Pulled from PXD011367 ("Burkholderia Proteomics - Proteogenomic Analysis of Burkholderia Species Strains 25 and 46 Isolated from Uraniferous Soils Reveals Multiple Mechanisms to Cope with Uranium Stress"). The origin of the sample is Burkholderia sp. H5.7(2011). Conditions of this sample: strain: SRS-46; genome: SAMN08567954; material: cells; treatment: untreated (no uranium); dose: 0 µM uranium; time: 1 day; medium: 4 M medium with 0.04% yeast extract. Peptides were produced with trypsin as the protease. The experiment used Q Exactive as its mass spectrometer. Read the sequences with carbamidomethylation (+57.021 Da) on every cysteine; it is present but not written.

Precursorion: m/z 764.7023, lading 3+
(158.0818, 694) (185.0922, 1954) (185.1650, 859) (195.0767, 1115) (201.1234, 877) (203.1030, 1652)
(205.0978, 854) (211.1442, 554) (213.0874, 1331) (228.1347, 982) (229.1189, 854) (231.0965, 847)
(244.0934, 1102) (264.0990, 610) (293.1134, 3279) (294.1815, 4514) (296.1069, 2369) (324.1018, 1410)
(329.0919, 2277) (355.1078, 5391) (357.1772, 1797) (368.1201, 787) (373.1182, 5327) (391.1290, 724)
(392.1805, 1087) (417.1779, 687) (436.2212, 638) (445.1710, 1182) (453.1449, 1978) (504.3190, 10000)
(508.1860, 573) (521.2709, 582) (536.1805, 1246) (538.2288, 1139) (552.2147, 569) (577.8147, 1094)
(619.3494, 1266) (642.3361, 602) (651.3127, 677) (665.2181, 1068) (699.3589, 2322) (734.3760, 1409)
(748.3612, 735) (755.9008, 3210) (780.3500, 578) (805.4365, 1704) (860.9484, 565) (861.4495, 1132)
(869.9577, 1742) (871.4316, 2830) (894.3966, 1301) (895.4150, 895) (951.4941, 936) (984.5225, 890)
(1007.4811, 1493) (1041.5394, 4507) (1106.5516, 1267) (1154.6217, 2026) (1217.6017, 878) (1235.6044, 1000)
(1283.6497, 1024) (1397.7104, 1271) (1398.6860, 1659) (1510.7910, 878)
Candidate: ETCYEVLNELGLHDDPLFK [confident]
Modifications: only the fixed ones; Formula: C102H154N24O34S; Error: +3.1 ppm; Matched intensity: 72%; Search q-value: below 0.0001; Neutral mass: 2291.085 Da; Order not shown by the fragments: E1-T2, P16-L17, F18-K19
Annotation:
m/z 201.1234: internal-EV-CO
m/z 203.1030: a2
m/z 211.1442: internal-PL
m/z 213.0874: b2-H2O
m/z 228.1347: internal-LN
m/z 229.1189: internal-EV
m/z 231.0965: b2
m/z 244.0934: internal-NE
m/z 293.1134: internal-YE
m/z 294.1815: y2
m/z 296.1069: internal-CY-CO
m/z 324.1018: internal-CY
m/z 357.1772: internal-LNE
m/z 368.1201: internal-HDD
m/z 373.1182: b3-H2O
m/z 391.1290: b3
m/z 392.1805: internal-YEV
m/z 436.2212: y7^2
m/z 453.1449: internal-CYE
m/z 504.3190: y4
m/z 521.2709: y9^2
m/z 536.1805: b4-H2O
m/z 552.2147: internal-CYEV
m/z 577.8147: y10^2
m/z 619.3494: y5
m/z 642.3361: y11^2
m/z 665.2181: b5-H2O
m/z 699.3589: y12^2
m/z 734.3760: y6
m/z 755.9008: y13^2
m/z 805.4365: y14^2
m/z 860.9484: y15-H2O^2
m/z 861.4495: y15-NH3^2
m/z 869.9577: y15^2
m/z 871.4316: y7
m/z 951.4941: y16^2
m/z 984.5225: y8
m/z 1041.5394: y9
m/z 1154.6217: y10
m/z 1397.7104: y12
m/z 1510.7910: y13